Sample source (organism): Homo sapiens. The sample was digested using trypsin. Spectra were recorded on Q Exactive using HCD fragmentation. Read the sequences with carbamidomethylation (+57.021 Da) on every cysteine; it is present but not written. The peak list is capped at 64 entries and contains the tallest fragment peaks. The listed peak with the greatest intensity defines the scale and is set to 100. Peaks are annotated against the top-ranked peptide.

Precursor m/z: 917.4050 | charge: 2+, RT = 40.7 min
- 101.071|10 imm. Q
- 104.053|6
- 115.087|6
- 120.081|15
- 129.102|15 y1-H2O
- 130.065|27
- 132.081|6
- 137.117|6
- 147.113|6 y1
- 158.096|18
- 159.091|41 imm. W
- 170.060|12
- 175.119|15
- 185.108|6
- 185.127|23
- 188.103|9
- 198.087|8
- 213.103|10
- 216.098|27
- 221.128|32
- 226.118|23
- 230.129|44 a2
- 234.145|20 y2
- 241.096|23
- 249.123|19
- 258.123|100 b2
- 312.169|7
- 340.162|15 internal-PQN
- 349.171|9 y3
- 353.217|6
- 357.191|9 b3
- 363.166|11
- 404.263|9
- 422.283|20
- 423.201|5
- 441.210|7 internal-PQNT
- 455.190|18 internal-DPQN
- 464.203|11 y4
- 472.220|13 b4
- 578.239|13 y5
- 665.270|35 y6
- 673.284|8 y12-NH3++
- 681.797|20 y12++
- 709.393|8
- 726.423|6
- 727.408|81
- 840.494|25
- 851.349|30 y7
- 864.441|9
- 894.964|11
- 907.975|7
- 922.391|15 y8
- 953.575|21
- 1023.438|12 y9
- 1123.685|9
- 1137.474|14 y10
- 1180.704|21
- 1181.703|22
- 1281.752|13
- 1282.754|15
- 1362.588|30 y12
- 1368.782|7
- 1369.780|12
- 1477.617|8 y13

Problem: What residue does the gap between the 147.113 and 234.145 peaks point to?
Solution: The distance between the peaks is 87.032, which fits the residue mass of serine (S), 87.032.

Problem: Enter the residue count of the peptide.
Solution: Its length is 16 residues.

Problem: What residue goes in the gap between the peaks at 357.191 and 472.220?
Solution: The observed gap, 115.029, agrees with the residue mass of aspartate (D), 115.027.

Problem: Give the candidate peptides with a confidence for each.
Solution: WAVDPQNTAWSNDDSK (99%)

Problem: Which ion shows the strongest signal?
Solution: At m/z 258.123 the ion is b2, which denotes the first 2 residues (WA), charge 1+.

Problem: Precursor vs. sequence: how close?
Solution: m/z calculated: 917.4056. Resulting error: -0.6 ppm.

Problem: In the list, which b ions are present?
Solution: b2, b3 and b4.